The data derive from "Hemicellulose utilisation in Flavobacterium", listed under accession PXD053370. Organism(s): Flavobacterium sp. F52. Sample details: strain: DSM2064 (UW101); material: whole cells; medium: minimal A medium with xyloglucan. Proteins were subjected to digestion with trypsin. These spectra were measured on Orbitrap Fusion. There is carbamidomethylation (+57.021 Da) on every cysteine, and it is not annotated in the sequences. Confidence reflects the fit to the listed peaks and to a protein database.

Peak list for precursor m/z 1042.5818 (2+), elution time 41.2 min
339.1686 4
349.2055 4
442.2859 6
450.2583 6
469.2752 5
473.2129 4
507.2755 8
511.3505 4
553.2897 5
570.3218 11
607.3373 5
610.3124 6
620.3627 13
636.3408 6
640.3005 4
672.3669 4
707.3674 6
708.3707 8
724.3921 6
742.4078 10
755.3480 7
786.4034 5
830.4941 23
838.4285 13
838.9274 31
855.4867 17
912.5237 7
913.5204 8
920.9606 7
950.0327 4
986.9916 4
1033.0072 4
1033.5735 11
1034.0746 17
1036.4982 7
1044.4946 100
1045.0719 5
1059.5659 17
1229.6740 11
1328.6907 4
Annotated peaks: y3 +TTK 349.2055; y4 +T 450.2583; y5 +G 507.2755; y6 +I 620.3627; y8 +PI 830.4941; y11 +GGD 1059.5659; y13 +GI 1229.6740; y20^2 950.0327; b5 469.2752; b6 +T 570.3218; b8 +TA 742.4078; b9 +I 855.4867; b10 +G 912.5237; b4-17 339.1686; b6-17 553.2897; b8-18 724.3921; parent-18^2 1033.5735; parent-17^2 1034.0746; b10+i 913.5204
Proposed peptides:
- QGLGITTAIGIGGDPIIGTTTK, probability 0.99
Monoisotopic mass: 2083.1525 Da
Precursor mass error: -1.6 ppm
Explained intensity: 44%
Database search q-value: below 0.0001
Protein: Succinate--CoA ligase [ADP-forming] subunit alpha (sucD, A0A444VYA6)
Location: 168-189
Neutral mass: 2083.149 Da
Order not shown by the fragments: Q1-G2, L3-I5, T7-A8, G12-D14, P15-I16, T20-K22